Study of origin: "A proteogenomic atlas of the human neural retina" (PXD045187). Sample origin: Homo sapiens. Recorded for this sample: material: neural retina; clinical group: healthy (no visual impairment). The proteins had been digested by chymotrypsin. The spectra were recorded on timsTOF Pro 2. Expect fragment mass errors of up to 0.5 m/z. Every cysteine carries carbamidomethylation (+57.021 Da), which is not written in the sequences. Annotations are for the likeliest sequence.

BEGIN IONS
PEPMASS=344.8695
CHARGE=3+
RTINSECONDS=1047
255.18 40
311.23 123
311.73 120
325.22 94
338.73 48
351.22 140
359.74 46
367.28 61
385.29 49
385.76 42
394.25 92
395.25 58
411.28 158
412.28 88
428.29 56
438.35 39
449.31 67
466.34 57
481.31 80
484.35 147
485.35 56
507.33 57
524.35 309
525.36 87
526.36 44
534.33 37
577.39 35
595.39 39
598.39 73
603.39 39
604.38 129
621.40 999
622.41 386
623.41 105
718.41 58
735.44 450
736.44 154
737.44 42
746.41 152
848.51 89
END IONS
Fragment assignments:
411.28 y3 +RVH
524.35 y4 +I
621.40 y5 +P
311.23 y5^2
735.44 y6 +N
848.51 y7 +L
507.33 y4-NH3
718.41 y6-NH3
394.25 y3-NH3 or b4-H2O
604.38 b6-H2O or y5-NH3
525.36 y4 13C
736.44 y6 13C
Hits:
- SPLNPIRVH, 0.99
Mods: none | Elemental formula: C46H77N15O12 | Monoisotopic mass: 1031.5876 Da | Matched intensity: 55% | Bonds covered: 5 of 8 | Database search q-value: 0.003 | Source protein: Heterogeneous nuclear ribonucleoprotein H3 (HNRNPH3, P31942) | Position in protein: 216-224 | Order taken from the database: S1-P2, R7-H9